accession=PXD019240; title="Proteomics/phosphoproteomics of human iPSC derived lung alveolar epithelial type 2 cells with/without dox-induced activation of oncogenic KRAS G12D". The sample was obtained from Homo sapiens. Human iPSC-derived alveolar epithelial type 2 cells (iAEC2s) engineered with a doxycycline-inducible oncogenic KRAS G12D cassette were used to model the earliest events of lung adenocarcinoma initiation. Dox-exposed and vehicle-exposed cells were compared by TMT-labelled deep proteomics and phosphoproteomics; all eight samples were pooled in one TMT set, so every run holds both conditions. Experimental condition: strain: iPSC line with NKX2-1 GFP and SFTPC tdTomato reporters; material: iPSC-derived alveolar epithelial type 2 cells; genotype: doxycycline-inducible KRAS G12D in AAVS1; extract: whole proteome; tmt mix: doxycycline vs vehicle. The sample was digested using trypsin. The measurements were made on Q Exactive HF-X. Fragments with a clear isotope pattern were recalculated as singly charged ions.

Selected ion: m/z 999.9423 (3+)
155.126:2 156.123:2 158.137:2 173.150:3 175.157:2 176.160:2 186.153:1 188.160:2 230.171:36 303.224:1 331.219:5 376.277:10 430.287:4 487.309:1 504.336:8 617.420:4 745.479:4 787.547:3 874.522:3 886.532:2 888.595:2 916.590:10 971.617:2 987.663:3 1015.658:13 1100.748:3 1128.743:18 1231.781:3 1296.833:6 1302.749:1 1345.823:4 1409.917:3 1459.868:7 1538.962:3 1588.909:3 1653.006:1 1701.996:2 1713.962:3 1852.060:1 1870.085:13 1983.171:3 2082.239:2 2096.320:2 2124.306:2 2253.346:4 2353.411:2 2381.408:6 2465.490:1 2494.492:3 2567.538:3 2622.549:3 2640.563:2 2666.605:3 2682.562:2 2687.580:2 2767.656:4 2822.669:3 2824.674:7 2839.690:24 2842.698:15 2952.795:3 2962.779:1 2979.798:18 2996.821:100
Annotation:
| m/z | ion |
|---|---|
| 376.277 | y1 +K[TMT6plex] |
| 504.336 | y2 +Q |
| 617.420 | y3 +I |
| 745.479 | y4 +Q |
| 874.522 | y5 +E |
| 1231.781 | y6 +K[TMT6plex] |
| 1345.823 | y7 +N |
| 1459.868 | y8 +N |
| 1588.909 | y9 +E |
| 1701.996 | y10 +L |
| 1870.085 | y12 +PA |
| 1983.171 | y13 +L |
| 2082.239 | y14 +V |
| 331.219 | b1 +[TMT6plex]-T |
| 430.287 | b2 +V |
| 787.547 | b3 +K[TMT6plex] |
| 916.590 | b4 +E |
| 1015.658 | b5 +V |
| 1128.743 | b6 +L |
| 1296.833 | b8 +PA |
| 1409.917 | b9 +L |
| 1538.962 | b10 +E |
| 1653.006 | b11 +N |
| 2124.306 | b13 +NK[TMT6plex] |
| 2253.346 | b14 +E |
| 2381.408 | b15 +Q |
| 2494.492 | b16 +I |
| 2622.549 | b17 +Q |
| 487.309 | y2-NH3 |
| 1852.060 | y12-H2O |
| 303.224 | a1 |
| 888.595 | a4 |
| 987.663 | a5 |
| 1100.748 | a6 |
| 2096.320 | a13 |
| 2353.411 | a15 |
| 230.171 | whole tag |
Assignment: [TMT6plex]-TVK[TMT6plex]EVLPALENNK[TMT6plex]EQIQK[TMT6plex]
Confidence: 99%
Molecular formula: C123[13C]16H237N29[15N]4O38
Precursor mass error: +0.2 ppm
Matched intensity: 49%
Source protein: Prefoldin subunit 2 (PFDN2, Q9UHV9)
Position in protein: 82-99
Order not shown by the fragments: P7-A8